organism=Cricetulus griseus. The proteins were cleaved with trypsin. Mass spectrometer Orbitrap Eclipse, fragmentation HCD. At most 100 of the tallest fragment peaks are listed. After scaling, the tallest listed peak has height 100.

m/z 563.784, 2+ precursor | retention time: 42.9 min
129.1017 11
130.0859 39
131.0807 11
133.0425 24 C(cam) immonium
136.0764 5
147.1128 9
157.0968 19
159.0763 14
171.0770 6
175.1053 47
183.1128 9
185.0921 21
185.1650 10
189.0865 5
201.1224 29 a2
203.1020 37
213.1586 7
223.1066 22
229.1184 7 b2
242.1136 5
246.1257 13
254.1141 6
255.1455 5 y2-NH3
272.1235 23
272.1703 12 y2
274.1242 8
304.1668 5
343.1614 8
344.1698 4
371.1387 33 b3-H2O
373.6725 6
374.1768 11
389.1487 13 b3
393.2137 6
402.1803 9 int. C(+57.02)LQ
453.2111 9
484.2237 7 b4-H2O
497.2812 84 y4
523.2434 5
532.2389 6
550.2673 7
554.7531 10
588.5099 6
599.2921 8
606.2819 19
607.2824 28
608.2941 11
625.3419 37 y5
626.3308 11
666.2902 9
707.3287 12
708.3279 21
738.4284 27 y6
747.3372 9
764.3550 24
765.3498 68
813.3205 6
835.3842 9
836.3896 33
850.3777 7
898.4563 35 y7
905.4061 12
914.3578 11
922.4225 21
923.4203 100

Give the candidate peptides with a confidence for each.
- EVC(+57.02)LQPQPR 0.99
Probable co-eluting peptide: TTSAGTGGMWR, charge 2, m/z 562.76; its peaks: b2 203.1020, y5 606.2819, y6 707.3287, y7 764.3550, y8 835.3842, y9 922.4225